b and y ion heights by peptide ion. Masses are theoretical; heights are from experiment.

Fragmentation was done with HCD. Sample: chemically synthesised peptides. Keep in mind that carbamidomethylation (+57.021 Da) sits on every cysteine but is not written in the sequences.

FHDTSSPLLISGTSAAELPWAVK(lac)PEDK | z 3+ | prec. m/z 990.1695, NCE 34
147.11 [14] (y1), 262.14 [22] (y2), 285.13 [13] (b2)
391.18 [5] (y3), 443.21 [4] (b8++), 488.24 [100] (y4)
499.75 [11] (b9++), 501.21 [6] (b4), 556.29 [11] (b10++)
571.30 [11] (y9++), 675.27 [19] (b6), 688.35 [62] (y5)
692.36 [16] (y11++), 787.42 [19] (y6), 858.46 [35] (y7)
885.41 [49] (b8), 998.49 [55] (b9), 1044.54 [15] (y8)
1111.58 [39] (b10), 1141.59 [74] (y9), 1254.67 [12] (y10)
1454.75 [7] (y12), 1714.83 [9] (b17)

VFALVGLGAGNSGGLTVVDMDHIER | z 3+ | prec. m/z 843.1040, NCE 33
175.12 [37] (y1), 247.14 [56] (b2), 304.16 [16] (y2)
318.18 [100] (b3), 417.25 [18] (y3), 431.27 [27] (b4)
507.74 [5] (y8++), 530.33 [6] (b5), 554.30 [41] (y4)
587.36 [11] (b6), 669.33 [16] (y5), 764.87 [6] (y14++)
800.37 [33] (y6), 850.41 [8] (y16++), 885.93 [5] (y17++)
914.44 [13] (y18++), 915.40 [41] (y7), 999.49 [17] (y20++)
1014.47 [73] (y8), 1049.02 [6] (y21++), 1113.54 [37] (y9)
1214.58 [64] (y10), 1327.67 [14] (y11), 1384.69 [17] (y12)
1441.71 [26] (y13), 1528.74 [14] (y14)

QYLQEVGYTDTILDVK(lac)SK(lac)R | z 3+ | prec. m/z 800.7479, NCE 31
175.12 [100] (y1), 292.13 [9] (b2), 331.70 [4] (y4++)
381.23 [2] (y5++), 405.21 [7] (b3), 462.27 [40] (y3)
495.28 [4] (y7++), 533.27 [7] (b4), 602.35 [9] (y9++)
662.31 [25] (b5), 662.38 [51] (y4), 710.39 [3] (y11++)
761.38 [20] (b6), 761.45 [14] (y5), 818.40 [5] (b7)
820.43 [8] (y13++), 876.48 [53] (y6), 934.49 [1] (y15++)
981.47 [9] (b8), 989.56 [70] (y7), 1013.50 [5] (b17++)
1102.65 [18] (y8), 1203.69 [11] (y9), 1298.59 [9] (b11)
1639.79 [1] (b14)